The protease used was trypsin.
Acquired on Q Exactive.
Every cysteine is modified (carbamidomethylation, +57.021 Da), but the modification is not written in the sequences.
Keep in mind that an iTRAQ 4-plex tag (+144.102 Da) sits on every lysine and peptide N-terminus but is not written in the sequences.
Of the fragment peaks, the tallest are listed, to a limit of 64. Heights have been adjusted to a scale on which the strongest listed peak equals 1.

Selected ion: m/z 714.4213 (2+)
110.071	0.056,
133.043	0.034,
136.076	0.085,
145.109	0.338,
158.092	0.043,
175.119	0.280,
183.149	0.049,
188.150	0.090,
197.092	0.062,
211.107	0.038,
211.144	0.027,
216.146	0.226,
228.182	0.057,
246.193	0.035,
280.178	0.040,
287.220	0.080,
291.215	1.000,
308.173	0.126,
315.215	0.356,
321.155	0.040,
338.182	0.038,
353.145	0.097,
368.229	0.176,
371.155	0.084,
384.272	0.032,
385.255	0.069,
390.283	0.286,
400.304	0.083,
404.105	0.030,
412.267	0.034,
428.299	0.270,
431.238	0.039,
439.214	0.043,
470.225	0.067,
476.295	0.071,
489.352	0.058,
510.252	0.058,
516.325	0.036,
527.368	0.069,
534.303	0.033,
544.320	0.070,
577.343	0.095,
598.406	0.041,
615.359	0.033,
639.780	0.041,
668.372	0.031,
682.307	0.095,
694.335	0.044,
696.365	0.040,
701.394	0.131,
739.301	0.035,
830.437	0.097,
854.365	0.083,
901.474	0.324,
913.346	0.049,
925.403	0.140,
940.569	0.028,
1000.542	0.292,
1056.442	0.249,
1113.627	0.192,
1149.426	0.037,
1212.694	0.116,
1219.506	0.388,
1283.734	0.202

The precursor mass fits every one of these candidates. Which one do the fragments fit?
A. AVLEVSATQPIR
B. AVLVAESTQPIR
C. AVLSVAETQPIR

B
In terms of matched b and y ions, the counts are 8 for A, 13 for B and 8 for C.

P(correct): 99%
Peak labels:
b2: 315.215
whole tag: 145.109
y8: 901.474
y9: 1000.542
y1: 175.119
b3: 428.299
b1: 216.146
y10: 1113.627
y3-17: 368.229
y6: 701.394
y11: 1212.694
y7: 830.437
a1: 188.150
a3: 400.304
a2: 287.220
b4: 527.368
y3: 385.255
y1-17: 158.092
b5: 598.406